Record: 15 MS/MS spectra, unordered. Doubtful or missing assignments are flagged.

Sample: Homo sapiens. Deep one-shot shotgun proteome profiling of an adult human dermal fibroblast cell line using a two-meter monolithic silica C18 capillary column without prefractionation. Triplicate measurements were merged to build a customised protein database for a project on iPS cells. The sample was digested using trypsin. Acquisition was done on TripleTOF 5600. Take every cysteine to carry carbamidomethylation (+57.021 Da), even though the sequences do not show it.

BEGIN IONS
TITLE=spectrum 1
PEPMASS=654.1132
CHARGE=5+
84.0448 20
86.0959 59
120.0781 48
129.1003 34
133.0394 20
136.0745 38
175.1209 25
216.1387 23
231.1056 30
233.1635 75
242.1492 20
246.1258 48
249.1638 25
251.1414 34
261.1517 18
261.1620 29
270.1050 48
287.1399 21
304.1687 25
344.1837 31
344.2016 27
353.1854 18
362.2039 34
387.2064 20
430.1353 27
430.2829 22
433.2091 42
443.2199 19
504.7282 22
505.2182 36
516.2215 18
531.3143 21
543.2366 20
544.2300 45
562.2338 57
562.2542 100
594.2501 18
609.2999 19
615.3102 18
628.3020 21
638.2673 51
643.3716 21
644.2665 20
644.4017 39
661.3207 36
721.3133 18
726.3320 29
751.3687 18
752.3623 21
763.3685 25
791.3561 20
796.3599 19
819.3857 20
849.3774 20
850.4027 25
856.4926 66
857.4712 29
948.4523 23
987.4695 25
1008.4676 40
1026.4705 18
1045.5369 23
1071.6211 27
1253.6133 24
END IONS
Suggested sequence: IFTLPGDCLIYPAHDYHGFTVSTVEEER
ID confidence: 90%
Also possible: -
Annotated peaks:
84.0448,Imm-E-H2O
86.0959,Imm-L/I
136.0745,Imm-Y
175.1209,y1
233.1635,a2
261.1620,b2
287.1399,y2-NH3
304.1687,y2
344.2016,b3-H2O
433.2091,y3
562.2542,y4
661.3207,y5
721.3133,int. PAHDYH
987.4695,y17 2+
1253.6133,y11

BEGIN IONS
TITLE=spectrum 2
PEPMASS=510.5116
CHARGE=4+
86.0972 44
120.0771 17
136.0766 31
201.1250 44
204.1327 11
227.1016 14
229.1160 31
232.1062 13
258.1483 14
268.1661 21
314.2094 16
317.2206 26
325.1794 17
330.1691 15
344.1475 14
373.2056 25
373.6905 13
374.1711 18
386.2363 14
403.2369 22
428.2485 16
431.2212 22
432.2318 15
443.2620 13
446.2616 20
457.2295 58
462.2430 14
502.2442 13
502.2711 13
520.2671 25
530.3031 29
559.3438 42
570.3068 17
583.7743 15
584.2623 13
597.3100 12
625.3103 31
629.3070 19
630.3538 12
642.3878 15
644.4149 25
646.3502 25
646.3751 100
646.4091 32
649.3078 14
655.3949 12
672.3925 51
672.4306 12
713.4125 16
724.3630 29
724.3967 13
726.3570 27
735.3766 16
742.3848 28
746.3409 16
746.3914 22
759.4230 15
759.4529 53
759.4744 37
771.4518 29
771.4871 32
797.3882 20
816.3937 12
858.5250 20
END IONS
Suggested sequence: LDLDIPVQHYVPEFPEK
ID confidence: 90%
Also possible: -
Annotated peaks:
86.0972,Imm-L/I
120.0771,Imm-F
136.0766,Imm-Y
201.1250,a2
229.1160,b2
258.1483,y2-H2O
314.2094,a3
373.2056,y3
373.6905,y6 2+
374.1711,int. PEF
457.2295,b4
462.2430,int. PVQH
502.2711,y4-H2O
520.2671,y4
570.3068,b5
649.3078,y5
726.3570,y12-H2O 2+
735.3766,y12 2+

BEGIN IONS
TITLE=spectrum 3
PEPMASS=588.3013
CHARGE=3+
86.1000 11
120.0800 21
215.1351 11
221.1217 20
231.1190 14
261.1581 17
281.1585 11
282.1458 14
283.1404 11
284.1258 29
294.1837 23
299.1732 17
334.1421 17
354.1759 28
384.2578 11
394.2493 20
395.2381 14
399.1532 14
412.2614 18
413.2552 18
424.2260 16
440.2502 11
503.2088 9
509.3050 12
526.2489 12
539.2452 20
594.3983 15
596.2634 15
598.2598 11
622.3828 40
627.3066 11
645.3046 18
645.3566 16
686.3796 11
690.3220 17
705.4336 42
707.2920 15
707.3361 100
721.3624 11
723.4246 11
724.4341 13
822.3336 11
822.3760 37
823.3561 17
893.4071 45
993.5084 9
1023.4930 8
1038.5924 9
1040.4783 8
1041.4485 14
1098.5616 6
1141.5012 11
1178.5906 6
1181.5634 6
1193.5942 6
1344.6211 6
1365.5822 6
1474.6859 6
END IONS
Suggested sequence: QGLLPLTFADPADYNK
ID confidence: 99%
Also possible: -
Annotated peaks:
86.1000,Imm-L/I
120.0800,Imm-F
261.1581,y2
281.1585,b3-H2O
282.1458,b3-NH3
284.1258,int. ADP
299.1732,b3
334.1421,int. FAD
354.1759,y6 2+
394.2493,b4-H2O
395.2381,b4-NH3
399.1532,int. DPAD
412.2614,b4
424.2260,y3
509.3050,b5
539.2452,y4
594.3983,a6
622.3828,b6
690.3220,y6-NH3
705.4336,b7-H2O
707.3361,y6
822.3760,y7
893.4071,y8
1040.4783,y9
1141.5012,y10

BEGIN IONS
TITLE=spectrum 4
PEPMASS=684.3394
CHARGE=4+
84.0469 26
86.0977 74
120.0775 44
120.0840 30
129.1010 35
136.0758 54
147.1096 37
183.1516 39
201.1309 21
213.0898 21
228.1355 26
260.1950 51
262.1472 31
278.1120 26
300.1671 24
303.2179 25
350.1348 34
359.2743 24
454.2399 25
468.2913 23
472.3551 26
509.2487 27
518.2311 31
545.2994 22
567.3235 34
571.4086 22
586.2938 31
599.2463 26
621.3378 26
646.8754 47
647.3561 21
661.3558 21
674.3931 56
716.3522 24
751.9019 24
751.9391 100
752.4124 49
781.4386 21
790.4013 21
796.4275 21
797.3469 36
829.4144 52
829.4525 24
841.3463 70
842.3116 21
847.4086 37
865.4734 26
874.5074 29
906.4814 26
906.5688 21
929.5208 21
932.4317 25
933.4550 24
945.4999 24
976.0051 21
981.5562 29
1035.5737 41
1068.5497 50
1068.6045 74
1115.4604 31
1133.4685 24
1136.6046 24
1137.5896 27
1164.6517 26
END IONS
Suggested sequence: YNEETFGYEVPIKEEGDYVLVLK
ID confidence: 90%
Also possible: -
Annotated peaks:
86.0977,Imm-L/I
129.1010,y1-H2O
136.0758,Imm-Y
260.1950,y2
278.1120,b2
350.1348,int. GYE
472.3551,y4
571.4086,y5
751.9391,y13 2+
841.3463,b7
1035.5737,y9

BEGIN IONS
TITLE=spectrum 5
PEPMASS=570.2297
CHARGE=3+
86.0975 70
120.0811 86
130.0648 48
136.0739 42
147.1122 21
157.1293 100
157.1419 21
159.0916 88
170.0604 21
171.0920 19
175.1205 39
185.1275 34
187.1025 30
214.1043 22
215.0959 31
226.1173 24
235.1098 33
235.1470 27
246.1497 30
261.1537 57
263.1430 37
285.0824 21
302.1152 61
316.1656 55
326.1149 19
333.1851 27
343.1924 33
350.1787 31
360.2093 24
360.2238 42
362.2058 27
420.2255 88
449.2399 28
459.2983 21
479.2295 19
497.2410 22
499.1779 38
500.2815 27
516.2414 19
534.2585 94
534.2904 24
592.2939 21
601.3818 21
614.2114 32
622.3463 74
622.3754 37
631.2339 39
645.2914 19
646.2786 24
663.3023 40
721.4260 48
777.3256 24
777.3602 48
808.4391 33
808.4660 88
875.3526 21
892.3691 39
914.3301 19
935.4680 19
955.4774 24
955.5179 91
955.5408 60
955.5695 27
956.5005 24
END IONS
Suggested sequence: WDVDDWDNENSSAR
ID confidence: 99%
Also possible: -
Annotated peaks:
159.0916,Imm-W
175.1205,y1
302.1152,b2
316.1656,y3-NH3
333.1851,y3
420.2255,y4
534.2585,y5
631.2339,b5
645.2914,y6-H2O
646.2786,y6-NH3
663.3023,y6
777.3602,y7
875.3526,y8-NH3
892.3691,y8
914.3301,b7-H2O

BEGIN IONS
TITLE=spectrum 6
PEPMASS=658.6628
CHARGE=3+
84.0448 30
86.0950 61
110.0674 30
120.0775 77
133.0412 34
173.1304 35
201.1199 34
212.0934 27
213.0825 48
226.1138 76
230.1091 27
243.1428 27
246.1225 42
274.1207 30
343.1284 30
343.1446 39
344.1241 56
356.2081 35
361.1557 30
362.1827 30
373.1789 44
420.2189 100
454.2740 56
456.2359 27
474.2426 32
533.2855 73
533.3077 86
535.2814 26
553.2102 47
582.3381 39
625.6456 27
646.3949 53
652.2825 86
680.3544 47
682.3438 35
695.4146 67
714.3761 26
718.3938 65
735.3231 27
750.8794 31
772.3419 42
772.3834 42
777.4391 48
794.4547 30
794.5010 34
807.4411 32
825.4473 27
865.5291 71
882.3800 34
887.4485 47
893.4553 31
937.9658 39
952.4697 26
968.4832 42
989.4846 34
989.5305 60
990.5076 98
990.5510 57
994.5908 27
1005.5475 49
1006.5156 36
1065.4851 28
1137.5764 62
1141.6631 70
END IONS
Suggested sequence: VTCLCAQFEAVLQHGLK
ID confidence: 99%
Also possible: -
Annotated peaks:
84.0448,Imm-E-H2O
86.0950,Imm-L/I
173.1304,a2
201.1199,b2
343.1446,b3-H2O
361.1557,b3
454.2740,y4
456.2359,b4-H2O
474.2426,b4
582.3381,y5
625.6456,y16 3+
695.4146,y6
750.8794,y13 2+
794.5010,y7
807.4411,y14 2+
865.5291,y8
887.4485,y15 2+
937.9658,y16 2+

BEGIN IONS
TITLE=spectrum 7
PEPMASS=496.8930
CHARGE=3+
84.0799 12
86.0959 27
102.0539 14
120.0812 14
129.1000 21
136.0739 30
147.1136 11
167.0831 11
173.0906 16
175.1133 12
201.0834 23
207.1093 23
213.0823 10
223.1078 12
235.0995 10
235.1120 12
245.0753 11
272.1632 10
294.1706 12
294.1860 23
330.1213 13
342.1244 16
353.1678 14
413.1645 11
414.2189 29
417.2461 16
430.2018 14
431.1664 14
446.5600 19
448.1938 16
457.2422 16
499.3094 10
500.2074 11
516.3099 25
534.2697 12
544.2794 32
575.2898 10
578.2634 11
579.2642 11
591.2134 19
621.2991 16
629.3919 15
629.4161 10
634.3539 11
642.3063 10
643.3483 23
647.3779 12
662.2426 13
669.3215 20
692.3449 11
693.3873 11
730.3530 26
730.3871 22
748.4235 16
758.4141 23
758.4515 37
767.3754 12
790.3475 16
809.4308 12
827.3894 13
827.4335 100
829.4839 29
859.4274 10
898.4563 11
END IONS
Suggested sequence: AEETCAPSVSYFK
ID confidence: 99%
Also possible: -
Annotated peaks:
84.0799,Imm-K-NH3
102.0539,Imm-E
120.0812,Imm-F
136.0739,Imm-Y
147.1136,y1
173.0906,a2
201.0834,b2
294.1860,y2
413.1645,b4-H2O
414.2189,y7 2+
430.2018,y11 3+
457.2422,y3
544.2794,y4
591.2134,b5
643.3483,y5
662.2426,b6
730.3871,y6
809.4308,y7-H2O
827.4335,y7
898.4563,y8

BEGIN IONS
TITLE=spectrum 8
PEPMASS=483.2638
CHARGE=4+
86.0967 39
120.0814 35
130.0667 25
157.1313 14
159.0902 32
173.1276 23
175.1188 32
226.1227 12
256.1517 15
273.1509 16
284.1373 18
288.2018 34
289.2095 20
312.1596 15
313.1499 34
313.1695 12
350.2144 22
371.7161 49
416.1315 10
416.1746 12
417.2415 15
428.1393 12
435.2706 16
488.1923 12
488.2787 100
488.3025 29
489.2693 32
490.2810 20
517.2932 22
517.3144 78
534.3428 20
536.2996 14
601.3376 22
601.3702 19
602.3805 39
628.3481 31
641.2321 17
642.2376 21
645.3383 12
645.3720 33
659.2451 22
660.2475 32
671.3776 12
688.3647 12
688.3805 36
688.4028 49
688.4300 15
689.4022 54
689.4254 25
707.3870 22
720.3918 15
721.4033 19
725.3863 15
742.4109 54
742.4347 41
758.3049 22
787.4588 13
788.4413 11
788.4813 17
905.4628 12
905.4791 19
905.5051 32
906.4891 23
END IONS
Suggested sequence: ALLHVWAGGPWPQGATLR
ID confidence: 90%
Also possible: -
Annotated peaks:
86.0967,Imm-L/I
157.1313,a2
159.0902,Imm-W
175.1188,y1
288.2018,y2
371.7161,y7 2+
435.2706,b4
517.3144,y5
534.3428,b5
536.2996,int. LHVW
628.3481,y6-NH3
645.3720,y6
707.3870,b13 2+
725.3863,y7-NH3
742.4109,y7
905.5051,b9

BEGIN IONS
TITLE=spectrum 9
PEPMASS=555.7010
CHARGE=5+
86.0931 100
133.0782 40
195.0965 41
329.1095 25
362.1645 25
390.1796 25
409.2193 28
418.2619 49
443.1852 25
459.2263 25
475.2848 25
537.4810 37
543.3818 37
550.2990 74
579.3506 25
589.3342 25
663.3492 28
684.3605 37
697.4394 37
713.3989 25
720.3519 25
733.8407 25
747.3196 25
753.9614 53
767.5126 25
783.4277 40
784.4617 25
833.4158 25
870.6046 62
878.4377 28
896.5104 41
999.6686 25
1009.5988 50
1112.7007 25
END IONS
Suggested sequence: AGNFIGWLHIDGANLSVLLVEHALSK
ID confidence: 60%
Also possible: none of these (40%)
Annotated peaks:
418.2619,y4
684.3605,y6
783.4277,y7
896.5104,y8
1009.5988,y9

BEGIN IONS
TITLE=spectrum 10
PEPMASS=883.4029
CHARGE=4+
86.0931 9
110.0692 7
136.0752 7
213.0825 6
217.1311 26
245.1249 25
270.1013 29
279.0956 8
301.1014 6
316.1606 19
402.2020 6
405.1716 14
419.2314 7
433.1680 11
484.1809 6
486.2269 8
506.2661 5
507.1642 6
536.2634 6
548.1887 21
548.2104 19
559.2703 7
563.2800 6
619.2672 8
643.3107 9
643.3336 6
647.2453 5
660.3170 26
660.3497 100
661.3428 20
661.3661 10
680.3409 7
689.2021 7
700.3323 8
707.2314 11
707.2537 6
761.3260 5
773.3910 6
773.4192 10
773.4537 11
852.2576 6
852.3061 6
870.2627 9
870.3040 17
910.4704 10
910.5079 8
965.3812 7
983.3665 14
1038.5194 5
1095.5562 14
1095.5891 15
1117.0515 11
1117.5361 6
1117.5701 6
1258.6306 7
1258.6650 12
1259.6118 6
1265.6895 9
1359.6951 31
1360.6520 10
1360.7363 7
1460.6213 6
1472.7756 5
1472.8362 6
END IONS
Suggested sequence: DGSCSAEYIPFAPGDYDVNITYGGAHIPGSPFR
ID confidence: 90%
Also possible: -
Annotated peaks:
110.0692,Imm-H
136.0752,Imm-Y
245.1249,y4-NH3 2+
506.2661,y4
643.3107,y6-NH3
660.3497,y6
680.3409,y13 2+
707.2314,b7
773.4192,y7
870.3040,b8
965.3812,b9-H2O
983.3665,b9
1095.5562,y11
1117.0515,y21 2+
1258.6306,y12
1359.6951,y13
1472.7756,y14

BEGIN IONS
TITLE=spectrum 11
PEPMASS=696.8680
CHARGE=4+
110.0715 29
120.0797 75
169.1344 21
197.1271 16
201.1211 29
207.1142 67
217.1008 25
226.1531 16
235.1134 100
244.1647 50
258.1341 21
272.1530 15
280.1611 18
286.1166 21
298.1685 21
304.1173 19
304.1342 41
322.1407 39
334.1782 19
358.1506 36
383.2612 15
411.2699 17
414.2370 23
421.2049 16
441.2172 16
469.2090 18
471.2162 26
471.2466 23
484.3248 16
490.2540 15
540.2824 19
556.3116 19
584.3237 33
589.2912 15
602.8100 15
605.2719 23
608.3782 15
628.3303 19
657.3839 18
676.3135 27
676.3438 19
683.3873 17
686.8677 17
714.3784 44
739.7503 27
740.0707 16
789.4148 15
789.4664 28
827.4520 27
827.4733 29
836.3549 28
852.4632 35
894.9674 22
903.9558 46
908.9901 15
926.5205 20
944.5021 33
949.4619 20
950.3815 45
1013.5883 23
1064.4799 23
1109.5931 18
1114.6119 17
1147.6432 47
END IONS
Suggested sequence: FSSFVPVTIPHATTANTSVLGYHIPK
ID confidence: 90%
Also possible: -
Annotated peaks:
110.0715,Imm-H
120.0797,Imm-F
207.1142,a2
217.1008,b2-H2O
226.1531,y2-H2O
244.1647,y2
304.1342,b3-H2O
322.1407,b3
334.1782,int. SFV
358.1506,int. GYH
414.2370,y7 2+
441.2172,a4
469.2090,b4
657.3839,y5
739.7503,y21 3+
827.4733,y7
894.9674,y17-H2O 2+
1013.5883,y9
1114.6119,y10

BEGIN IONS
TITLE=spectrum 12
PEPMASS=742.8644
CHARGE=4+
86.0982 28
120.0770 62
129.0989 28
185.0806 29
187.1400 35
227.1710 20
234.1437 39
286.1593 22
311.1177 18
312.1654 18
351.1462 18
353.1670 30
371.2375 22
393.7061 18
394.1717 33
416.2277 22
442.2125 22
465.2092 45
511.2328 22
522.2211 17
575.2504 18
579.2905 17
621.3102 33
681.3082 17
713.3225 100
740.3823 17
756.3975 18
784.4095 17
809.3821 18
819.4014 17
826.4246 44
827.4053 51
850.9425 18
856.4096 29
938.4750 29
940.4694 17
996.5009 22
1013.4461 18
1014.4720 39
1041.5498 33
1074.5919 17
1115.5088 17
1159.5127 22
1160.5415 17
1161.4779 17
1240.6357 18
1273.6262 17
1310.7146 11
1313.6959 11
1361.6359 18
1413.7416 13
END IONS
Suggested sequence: MKFDVFEDFISPTTAAQTLLFTACSK
ID confidence: 90%
Also possible: -
Annotated peaks:
86.0982,Imm-L/I
234.1437,y2
394.1717,y3
465.2092,y4
621.3102,b5
713.3225,y6
809.3821,y7-NH3
826.4246,y7
856.4096,b15-H2O 2+
1159.5127,b9

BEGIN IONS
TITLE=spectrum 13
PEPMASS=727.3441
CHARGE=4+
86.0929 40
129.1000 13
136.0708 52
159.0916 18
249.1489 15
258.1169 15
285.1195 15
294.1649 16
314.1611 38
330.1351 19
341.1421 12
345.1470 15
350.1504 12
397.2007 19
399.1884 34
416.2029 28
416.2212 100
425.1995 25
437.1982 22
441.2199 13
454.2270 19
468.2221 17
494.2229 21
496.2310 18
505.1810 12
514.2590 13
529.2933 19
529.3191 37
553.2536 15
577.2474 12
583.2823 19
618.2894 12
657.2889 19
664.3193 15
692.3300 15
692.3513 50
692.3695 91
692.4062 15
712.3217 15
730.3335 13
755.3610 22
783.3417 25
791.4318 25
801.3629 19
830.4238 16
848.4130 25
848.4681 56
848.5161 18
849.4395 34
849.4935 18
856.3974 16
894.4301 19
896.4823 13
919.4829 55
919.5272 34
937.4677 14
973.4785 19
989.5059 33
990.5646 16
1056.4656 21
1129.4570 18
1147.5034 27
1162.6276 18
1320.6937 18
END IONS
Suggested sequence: EALEAESAWCYLYGTGSVAGVYLPGSR
ID confidence: 90%
Also possible: -
Annotated peaks:
159.0916,Imm-W
416.2212,y4
425.1995,b4-H2O
496.2310,b5-H2O
514.2590,b5
529.3191,y5
692.3695,y6
712.3217,b7-H2O
730.3335,b7
783.3417,b8-H2O
791.4318,y7
801.3629,b8
848.4681,y8
919.4829,y9
1129.4570,b10-H2O
1162.6276,y12
1320.6937,y14

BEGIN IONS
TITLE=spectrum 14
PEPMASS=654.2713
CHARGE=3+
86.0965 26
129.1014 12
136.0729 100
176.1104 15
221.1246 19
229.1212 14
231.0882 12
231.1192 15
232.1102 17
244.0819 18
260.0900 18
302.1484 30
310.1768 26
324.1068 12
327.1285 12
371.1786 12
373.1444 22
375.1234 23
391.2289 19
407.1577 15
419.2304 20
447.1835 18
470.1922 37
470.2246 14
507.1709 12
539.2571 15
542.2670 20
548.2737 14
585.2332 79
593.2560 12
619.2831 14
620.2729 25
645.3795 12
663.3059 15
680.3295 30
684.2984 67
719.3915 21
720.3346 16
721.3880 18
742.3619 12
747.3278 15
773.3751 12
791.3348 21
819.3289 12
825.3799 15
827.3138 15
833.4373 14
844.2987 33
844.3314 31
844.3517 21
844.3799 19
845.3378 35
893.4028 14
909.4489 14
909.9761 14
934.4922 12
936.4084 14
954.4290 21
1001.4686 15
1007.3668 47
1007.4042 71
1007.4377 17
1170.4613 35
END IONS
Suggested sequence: FTAVEDQYYCVDCYK
ID confidence: 99%
Also possible: -
Annotated peaks:
129.1014,y1-H2O
136.0729,Imm-Y
221.1246,a2
302.1484,b3-H2O
310.1768,y2
407.1577,int. DQY
419.2304,b4
548.2737,b5
585.2332,y4
663.3059,b6
684.2984,y5
827.3138,y6-NH3
844.3314,y6
936.4084,b8-H2O
954.4290,b8
1007.4042,y7
1170.4613,y8

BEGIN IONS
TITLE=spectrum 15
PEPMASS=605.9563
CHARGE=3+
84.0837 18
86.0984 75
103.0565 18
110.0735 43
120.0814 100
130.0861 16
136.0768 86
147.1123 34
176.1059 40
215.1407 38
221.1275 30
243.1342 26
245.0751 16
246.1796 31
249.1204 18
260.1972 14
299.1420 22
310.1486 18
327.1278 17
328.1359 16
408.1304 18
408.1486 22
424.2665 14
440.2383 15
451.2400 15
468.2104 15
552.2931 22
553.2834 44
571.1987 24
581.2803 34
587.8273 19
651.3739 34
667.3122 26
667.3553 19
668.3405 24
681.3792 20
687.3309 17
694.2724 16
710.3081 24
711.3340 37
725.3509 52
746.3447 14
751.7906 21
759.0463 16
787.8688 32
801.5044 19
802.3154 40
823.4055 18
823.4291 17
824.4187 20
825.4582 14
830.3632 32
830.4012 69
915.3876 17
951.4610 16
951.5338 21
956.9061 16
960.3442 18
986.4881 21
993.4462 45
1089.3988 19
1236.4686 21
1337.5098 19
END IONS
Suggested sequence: IEPPDTGLYYDEYLK
ID confidence: 90%
Also possible: -
Annotated peaks:
86.0984,Imm-L/I
130.0861,y1-NH3
136.0768,Imm-Y
147.1123,y1
215.1407,a2
243.1342,b2
260.1972,y2
468.2104,int. PPDTG
552.2931,y4
823.4291,b8
830.4012,y6
986.4881,b9
993.4462,y7